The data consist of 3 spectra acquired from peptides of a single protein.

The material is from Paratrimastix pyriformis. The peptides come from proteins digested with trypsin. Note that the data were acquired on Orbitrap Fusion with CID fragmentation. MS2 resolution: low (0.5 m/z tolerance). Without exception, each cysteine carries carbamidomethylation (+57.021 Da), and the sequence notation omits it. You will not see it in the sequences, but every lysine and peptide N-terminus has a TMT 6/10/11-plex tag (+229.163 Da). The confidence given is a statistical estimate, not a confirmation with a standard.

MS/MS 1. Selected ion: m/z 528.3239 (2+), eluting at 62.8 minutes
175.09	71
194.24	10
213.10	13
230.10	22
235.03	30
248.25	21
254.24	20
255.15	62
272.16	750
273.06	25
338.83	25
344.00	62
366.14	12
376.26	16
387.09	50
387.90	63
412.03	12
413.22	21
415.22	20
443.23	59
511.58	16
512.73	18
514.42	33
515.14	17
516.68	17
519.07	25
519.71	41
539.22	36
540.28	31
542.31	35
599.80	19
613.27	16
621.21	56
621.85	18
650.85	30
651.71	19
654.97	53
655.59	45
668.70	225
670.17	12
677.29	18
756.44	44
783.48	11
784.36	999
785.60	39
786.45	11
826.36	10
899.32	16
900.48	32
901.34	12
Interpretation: NVVLEPR (0.95)
Peak labels:
* 784.36 = b5
* 272.16 = y2
* 175.09 = y1
* 344.00 = b1
* 255.15 = y2-NH3
* 443.23 = b2
* 655.59 = b4
* 756.44 = a5
* 542.31 = b3
* 254.24 = y2-H2O

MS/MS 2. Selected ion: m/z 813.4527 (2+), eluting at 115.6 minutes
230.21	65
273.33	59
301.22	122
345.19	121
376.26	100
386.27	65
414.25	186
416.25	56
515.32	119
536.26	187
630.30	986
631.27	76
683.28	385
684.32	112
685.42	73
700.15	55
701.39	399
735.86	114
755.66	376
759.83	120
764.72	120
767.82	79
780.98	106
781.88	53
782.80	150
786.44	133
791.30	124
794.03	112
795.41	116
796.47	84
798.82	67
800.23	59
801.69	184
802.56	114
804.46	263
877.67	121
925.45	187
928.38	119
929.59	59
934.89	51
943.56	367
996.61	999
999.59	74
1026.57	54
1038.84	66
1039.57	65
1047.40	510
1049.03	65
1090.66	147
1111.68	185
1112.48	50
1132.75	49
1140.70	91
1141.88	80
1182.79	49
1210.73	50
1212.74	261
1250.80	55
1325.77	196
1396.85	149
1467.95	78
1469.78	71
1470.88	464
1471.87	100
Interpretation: ALTDALEFCK (0.99)
Peak labels:
* 996.61 = y6
* 630.30 = b4
* 701.39 = b5
* 683.28 = y3
* 943.56 = b7
* 804.46 = prec-H2O++
* 1212.74 = y8
* 1325.77 = y9
* 536.26 = y2
* 925.45 = y5
* 414.25 = b2
* 1111.68 = y7
* 1090.66 = b8
* 786.44 = a6
* 301.22 = b1
* 515.32 = b3
* 795.41 = y4-NH3
* 684.32 = y3 13C
* 376.26 = y1
* 631.27 = b4 13C
* 386.27 = a2
* 273.33 = a1
* 1250.80 = b9
* 1112.48 = y7 13C

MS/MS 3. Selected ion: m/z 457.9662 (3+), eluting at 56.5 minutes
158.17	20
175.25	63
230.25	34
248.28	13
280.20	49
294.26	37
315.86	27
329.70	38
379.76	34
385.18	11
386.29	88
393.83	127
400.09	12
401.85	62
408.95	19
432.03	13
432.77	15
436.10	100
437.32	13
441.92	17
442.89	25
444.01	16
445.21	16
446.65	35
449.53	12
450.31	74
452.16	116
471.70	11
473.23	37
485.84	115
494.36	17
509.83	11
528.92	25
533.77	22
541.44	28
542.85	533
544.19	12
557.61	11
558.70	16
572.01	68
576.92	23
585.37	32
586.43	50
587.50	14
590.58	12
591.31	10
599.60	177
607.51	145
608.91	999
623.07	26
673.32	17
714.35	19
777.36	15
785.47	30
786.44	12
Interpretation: KAQLANIR (0.99)
Peak labels:
* 542.85 = b6++
* 599.60 = b7++
* 452.16 = prec-H2O+++
* 485.84 = b5++
* 450.31 = b4++
* 175.25 = y1
* 586.43 = y5
* 329.70 = b2++
* 473.23 = y4
* 785.47 = y7

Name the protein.
T-complex protein 1 subunit gamma (PAPYR_254, A0ABQ8UV95).

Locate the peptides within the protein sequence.
KAQLANIR (23-30), ALTDALEFCK (131-140), NVVLEPR (411-417).

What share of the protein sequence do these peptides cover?
A total of 25 of 564 residues (4%).